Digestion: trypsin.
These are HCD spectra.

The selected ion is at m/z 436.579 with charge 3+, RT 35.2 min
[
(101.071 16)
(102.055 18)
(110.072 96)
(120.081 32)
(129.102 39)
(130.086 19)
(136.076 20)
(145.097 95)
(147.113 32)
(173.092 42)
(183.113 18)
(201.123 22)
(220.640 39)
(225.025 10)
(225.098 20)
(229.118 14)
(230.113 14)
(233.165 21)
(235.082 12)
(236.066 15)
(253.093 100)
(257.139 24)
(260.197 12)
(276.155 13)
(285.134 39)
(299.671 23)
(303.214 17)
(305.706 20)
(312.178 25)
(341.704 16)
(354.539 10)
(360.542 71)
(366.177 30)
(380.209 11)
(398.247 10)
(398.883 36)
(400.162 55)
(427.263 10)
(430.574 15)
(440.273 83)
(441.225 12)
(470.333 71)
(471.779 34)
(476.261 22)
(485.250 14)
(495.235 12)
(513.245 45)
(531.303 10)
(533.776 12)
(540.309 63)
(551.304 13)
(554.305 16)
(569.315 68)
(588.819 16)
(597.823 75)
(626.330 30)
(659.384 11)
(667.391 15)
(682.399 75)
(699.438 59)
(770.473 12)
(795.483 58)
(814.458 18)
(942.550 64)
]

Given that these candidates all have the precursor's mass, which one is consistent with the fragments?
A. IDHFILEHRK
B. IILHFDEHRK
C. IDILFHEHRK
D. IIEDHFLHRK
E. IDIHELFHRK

IDHFILEHRK, choice A. Series b and y, matched ions: 17 for A, 6 for B, 8 for C, 5 for D and 7 for E.

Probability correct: 0.99
Annotated peaks:
mz,ion
102.055,immonium E
110.072,immonium H
120.081,immonium F
129.102,y1-H2O
130.086,y1-NH3
147.113,y1
201.123,a2
220.640,y3 2+
225.098,DH-CO internal
229.118,b2
253.093,DH internal
257.139,HF-CO internal
276.155,y4-H2O 2+
285.134,HF internal
303.214,y2
341.704,y5 2+
360.542,y8 3+
366.177,b3
398.247,y6 2+
398.883,y9 3+
400.162,DHF internal
430.574,prec-H2O 3+
440.273,y3
471.779,y7 2+
485.250,a4
495.235,b4-H2O
513.245,b4
531.303,y8-H2O 2+
540.309,y8 2+
551.304,y4-H2O
569.315,y4
588.819,y9-H2O 2+
597.823,y9 2+
626.330,b5
682.399,y5
795.483,y6
942.550,y7